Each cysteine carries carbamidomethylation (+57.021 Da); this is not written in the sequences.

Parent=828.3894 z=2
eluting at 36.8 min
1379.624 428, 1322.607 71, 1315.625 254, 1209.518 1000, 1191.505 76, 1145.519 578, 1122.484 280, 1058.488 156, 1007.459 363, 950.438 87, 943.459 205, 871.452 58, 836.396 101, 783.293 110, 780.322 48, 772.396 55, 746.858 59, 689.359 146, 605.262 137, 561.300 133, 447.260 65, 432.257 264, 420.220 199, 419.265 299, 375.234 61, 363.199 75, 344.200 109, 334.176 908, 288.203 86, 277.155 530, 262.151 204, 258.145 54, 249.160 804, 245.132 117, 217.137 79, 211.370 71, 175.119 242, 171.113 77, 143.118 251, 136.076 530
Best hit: YLGISDGNM[+15.9949]QEGSLR [very strong, 99%]
Modifications: oxidation on M9
Molecular formula: C68H110N20O26S
Monoisotopic mass: 1654.7621 Da
Share of listed intensity explained: 89%
Cleavages seen: 14 of 14
Protein: Aspartyl/glutamyl-tRNA(Asn/Gln) amidotransferase subunit B (gatB, P74215)
Residues whose order the peaks leave open: none
Peaks accounted for: imm Y 136.076, int LG-CO 143.118, int LG 171.113, y1 175.119, a2 249.160, int GIS 258.145, b2 277.155, y2 288.203, b3 334.176, y3 375.234, a4 419.265, y4 432.257, b4 447.260, y5 561.300, y11^2 605.262, y6 689.359, y14^2 746.858, y7-CH4SO 772.396, y7 836.396, y9-CH4SO 943.459, y8 950.438, y9 1007.459, y10-CH4SO 1058.488, y10 1122.484, y11-CH4SO 1145.519, y11-H2O 1191.505, y11 1209.518, y13-CH4SO 1315.625, y12 1322.607, y13 1379.624

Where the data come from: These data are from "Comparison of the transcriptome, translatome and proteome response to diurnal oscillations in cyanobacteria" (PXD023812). Organism(s): Synechocystis sp. PCC 6803 substr. GT-I. The sample: strain: PCC 6803 substrain GT-I; material: cells; medium: BG-11; setting: turbidostat photobioreactor, artificial day-night light regime, 7% CO2. Enzymatic digestion was performed using trypsin. Which instrument and fragmentation? Q Exactive HF and HCD.